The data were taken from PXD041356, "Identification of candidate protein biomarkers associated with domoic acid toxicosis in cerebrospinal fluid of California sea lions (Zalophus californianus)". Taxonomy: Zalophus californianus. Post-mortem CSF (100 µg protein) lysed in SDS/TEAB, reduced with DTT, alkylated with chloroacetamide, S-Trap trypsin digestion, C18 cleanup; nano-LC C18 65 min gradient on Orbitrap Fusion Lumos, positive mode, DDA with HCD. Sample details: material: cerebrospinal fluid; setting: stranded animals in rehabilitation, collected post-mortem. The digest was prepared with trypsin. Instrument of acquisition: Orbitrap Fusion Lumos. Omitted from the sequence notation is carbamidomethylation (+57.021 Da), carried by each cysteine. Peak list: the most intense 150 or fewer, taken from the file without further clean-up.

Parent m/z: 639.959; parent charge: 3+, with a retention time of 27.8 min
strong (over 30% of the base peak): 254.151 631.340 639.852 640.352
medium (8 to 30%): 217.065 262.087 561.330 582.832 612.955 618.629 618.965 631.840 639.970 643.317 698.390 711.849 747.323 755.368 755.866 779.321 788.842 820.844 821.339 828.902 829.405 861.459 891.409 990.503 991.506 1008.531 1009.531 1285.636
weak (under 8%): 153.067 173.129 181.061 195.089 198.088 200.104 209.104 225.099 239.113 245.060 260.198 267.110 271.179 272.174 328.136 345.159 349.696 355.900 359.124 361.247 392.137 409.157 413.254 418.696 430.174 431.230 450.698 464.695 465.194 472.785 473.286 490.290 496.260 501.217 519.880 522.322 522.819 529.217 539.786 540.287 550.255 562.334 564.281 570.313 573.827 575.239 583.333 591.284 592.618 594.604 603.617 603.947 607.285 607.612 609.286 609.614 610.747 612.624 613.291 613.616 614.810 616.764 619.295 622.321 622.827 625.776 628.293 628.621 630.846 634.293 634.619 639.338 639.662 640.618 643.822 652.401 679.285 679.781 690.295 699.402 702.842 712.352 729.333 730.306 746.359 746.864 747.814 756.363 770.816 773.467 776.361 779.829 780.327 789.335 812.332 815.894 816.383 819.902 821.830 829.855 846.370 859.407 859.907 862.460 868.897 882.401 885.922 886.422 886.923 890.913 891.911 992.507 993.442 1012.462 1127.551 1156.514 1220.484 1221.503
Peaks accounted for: 198.09: b2-CH4SO; 245.06: b2-NH3; 260.20: y2; 262.09: b2; 345.16: b3-CH4SO; 349.70: y6 2+; 361.25: y3; 392.14: b3-NH3; 409.16: b3; 430.17: internal HEY; 431.23: y7 2+; 464.70: b8 2+; 465.19: b8 2+ iso1; 490.29: y4; 501.22: internal EYHA; 529.22: b9 2+; 561.33: y5; 562.33: y5 iso1; 564.28: y9 2+; 610.75: b10 2+; 614.81: y10 2+; 618.63: p-CH4SO 3+; 618.97: p-CH4SO 3+ iso1; 619.30: p-CH4SO 3+ iso2; 634.29: p-NH3 3+; 643.32: y11 2+; 643.82: y11 2+ iso1; 679.29: b11 2+; 679.78: b11 2+ iso1; 698.39: y6; 702.84: y12-H2O 2+; 711.85: y12 2+; 712.35: y12 2+ iso1; 746.36: y13-H2O 2+; 746.86: y13-H2O 2+ iso1; 755.37: y13 2+; 755.87: y13 2+ iso1; 756.36: y13 2+ iso2; 770.82: b13-NH3 2+; 779.32: b13 2+; 779.83: b13 2+ iso1; 780.33: b13 2+ iso2; 819.90: y14-H2O 2+; 820.84: b14-H2O 2+; 821.34: b14-H2O 2+ iso1; 828.90: y14 2+; 829.41: y14 2+ iso1; 829.86: b14 2+; 861.46: y7; 862.46: y7 iso1; 885.92: y15 2+; 886.42: y15 2+ iso1; 886.92: y15 2+ iso2; 990.50: y8; 1127.55: y9; 1220.48: b10; 1285.64: y11
Potential peptides:
  M(ox)NFSHGTHEYHAETIK | 99%
Modified residues: oxidation on M1
Chemical formula: C83H120N24O27S
Bonds covered: 14 of 15
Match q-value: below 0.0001